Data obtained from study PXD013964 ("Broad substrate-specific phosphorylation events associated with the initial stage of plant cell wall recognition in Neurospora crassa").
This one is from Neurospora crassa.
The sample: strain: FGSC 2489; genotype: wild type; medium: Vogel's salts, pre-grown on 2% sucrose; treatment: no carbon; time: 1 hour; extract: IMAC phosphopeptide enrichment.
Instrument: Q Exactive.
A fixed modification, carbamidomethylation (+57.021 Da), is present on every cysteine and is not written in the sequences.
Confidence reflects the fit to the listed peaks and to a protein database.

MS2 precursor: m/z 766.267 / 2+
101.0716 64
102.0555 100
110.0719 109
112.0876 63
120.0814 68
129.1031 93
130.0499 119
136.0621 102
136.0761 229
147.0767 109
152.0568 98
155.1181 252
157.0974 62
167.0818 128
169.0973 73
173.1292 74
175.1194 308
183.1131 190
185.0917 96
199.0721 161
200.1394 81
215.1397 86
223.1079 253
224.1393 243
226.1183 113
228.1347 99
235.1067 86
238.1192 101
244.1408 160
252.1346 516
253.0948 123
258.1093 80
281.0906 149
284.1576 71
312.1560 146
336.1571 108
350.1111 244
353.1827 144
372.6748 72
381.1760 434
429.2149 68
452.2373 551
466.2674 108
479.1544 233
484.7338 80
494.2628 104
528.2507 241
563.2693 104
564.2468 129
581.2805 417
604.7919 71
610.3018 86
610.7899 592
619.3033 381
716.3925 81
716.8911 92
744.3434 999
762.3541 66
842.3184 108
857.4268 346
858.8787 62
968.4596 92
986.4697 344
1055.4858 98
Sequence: S[+79.9663]LS[+79.9663]EIYEAHS[+79.9663]R
Confidence: confident
Alternatives: none
Chemical formula: C55H89N16O29P3; Bonds covered: 3 of 10; Neutral mass: 1530.519 Da
Fragment matches:
101.0716 64 ?
102.0555 100 E immonium
110.0719 109 H immonium
112.0876 63 R-NH3 immonium
120.0814 68 ?
129.1031 93 ?
130.0499 119 ?
136.0621 102 ?
136.0761 229 Y immonium
147.0767 109 ?
152.0568 98 ?
155.1181 252 ?
157.0974 62 ?
167.0818 128 ?
169.0973 73 ?
173.1292 74 ?
175.1194 308 y1+
183.1131 190 b2-H3PO4+
185.0917 96 ?
199.0721 161 ?
200.1394 81 ?
215.1397 86 ?
223.1079 253 ?
224.1393 243 ?
226.1183 113 ?
228.1347 99 ?
235.1067 86 ?
238.1192 101 ?
244.1408 160 y2-H3PO4+
252.1346 516 ?
253.0948 123 a2+
258.1093 80 ?
281.0906 149 b2+
284.1576 71 ?
312.1560 146 ?
336.1571 108 ?
350.1111 244 b3-H3PO4+
353.1827 144 ?
372.6748 72 y6-H3PO4++
381.1760 434 ?
429.2149 68 y7-H3PO4++
452.2373 551 y4-H3PO4+
466.2674 108 ?
479.1544 233 b4-H3PO4+
484.7338 80 ?
494.2628 104 ?
528.2507 241 ?
563.2693 104 ?
564.2468 129 ?
581.2805 417 y5-H3PO4+
604.7919 71 ?
610.3018 86 ?
610.7899 592 ?
619.3033 381 ?
716.3925 81 ?
716.8911 92 ?
744.3434 999 y6-H3PO4+
762.3541 66 ?
842.3184 108 y6+
857.4268 346 y7-H3PO4+
858.8787 62 ?
968.4596 92 ?
986.4697 344 y8-H3PO4+
1055.4858 98 ?